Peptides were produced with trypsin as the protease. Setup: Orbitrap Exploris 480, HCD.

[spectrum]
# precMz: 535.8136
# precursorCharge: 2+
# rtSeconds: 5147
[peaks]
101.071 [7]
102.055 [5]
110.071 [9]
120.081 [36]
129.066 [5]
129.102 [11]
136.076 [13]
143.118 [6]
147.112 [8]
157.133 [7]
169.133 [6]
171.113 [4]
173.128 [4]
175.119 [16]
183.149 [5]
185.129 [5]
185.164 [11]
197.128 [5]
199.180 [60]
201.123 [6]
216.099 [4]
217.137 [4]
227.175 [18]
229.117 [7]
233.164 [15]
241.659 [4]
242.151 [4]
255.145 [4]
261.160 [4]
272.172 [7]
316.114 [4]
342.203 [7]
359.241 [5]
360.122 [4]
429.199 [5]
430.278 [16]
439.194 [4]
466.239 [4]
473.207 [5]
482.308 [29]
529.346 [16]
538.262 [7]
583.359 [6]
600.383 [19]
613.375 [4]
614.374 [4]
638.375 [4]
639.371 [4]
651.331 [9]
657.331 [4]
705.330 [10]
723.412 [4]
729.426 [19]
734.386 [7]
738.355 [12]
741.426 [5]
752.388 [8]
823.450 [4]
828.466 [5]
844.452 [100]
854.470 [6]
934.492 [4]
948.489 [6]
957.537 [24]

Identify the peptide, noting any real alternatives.
ILDEAVAALR
Probability correct: 0.99
Other possibilities: none

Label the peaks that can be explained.
m/z 844.452: y8
m/z 199.180: a2
m/z 957.537: y9
m/z 729.426: y7
m/z 600.383: y6
m/z 227.175: b2
m/z 529.346: y5
m/z 430.278: y4
m/z 175.119: y1
m/z 157.133: int AL-CO
m/z 342.203: b3
m/z 229.117: int LD
m/z 201.123: int LD-CO
m/z 143.118: int AV-CO
m/z 583.359: y6-NH3
m/z 185.129: int AL
m/z 102.055: immonium E
m/z 359.241: y3
m/z 429.199: int LDEA
m/z 316.114: int DEA
m/z 171.113: int AV
m/z 242.151: int AVA
Probably mixed in: SDVHVLTLSATPIPR, charge 3, m/z 535.97; its peaks: y2 272.172, b4 439.194, y4 482.308, b5 538.262, y7 741.426